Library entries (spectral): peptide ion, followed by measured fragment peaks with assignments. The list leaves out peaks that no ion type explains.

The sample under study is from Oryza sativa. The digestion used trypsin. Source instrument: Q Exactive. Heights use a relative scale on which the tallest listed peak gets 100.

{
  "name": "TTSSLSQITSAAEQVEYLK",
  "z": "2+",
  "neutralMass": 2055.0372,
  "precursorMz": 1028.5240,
  "mz_array": [1238.629, 1566.804, 1351.711, 359.156, 552.303, 1137.573, 1050.533, 979.490, 423.259, 908.470, 203.101, 147.112, 779.424, 272.124, 329.181, 472.239, 130.086, 800.419, 129.102, 357.178, 260.196, 329.147, 687.329],
  "intensity_array": [100, 58, 58, 47, 46, 42, 38, 34, 32, 25, 23, 16, 15, 14, 12, 12, 11, 11, 11, 10, 9, 8, 8],
  "ann": ["y11", "y14", "y12", "b4-H2O", "y4", "y10", "y9", "y8", "y3", "y7", "b2", "y1", "y6", "b3-H2O", "internal LSQ", "b5-H2O", "y1-NH3", "b8-H2O", "y1-H2O", "internal EQV", "y2", "internal AEQ", "b7-H2O"]
}
Confidence in the match: 99%

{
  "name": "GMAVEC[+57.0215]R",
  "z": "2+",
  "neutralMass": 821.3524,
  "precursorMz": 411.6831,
  "mz_array": [161.075, 634.299, 189.070, 464.194, 563.263, 335.150, 175.119, 143.118, 260.107, 318.124, 158.093, 104.053, 171.113, 447.171, 102.055, 112.087, 133.044],
  "intensity_array": [100, 99, 86, 52, 51, 49, 42, 36, 22, 19, 13, 12, 11, 4, 4, 3, 3],
  "ann": ["a2", "y5", "b2", "y3", "y4", "y2", "y1", "internal AV-CO", "b3", "y2-NH3", "y1-NH3", "imm. M", "internal AV", "y3-NH3", "imm. E", "imm. R-NH3", "imm. C(cam)"]
}
Confidence in the match: 98%

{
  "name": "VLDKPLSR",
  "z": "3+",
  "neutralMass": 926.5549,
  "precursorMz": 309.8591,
  "mz_array": [472.287, 175.119, 236.647, 185.165, 375.235, 600.384, 300.695, 262.151, 715.408, 358.208, 245.125, 454.277, 158.093, 405.745, 213.159],
  "intensity_array": [100, 20, 14, 14, 12, 9, 9, 8, 6, 6, 3, 2, 2, 2, 2],
  "ann": ["y4", "y1", "y4 2+", "a2", "y3", "y5", "y5 2+", "y2", "y6", "y6 2+", "y2-NH3", "y4-H2O", "y1-NH3", "y7-H2O 2+", "b2"]
}
Confidence in the match: 99%

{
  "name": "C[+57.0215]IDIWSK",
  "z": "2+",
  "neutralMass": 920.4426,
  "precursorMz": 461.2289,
  "mz_array": [246.127, 133.043, 648.332, 234.146, 159.092, 420.224, 129.102, 147.113, 274.120, 130.086, 389.150, 533.313],
  "intensity_array": [100, 38, 35, 34, 31, 25, 20, 18, 10, 9, 7, 5],
  "ann": ["a2", "a1", "y5", "y2", "imm. W", "y3", "y1-H2O", "y1", "b2", "y1-NH3", "b3", "y4"]
}
Confidence in the match: 98%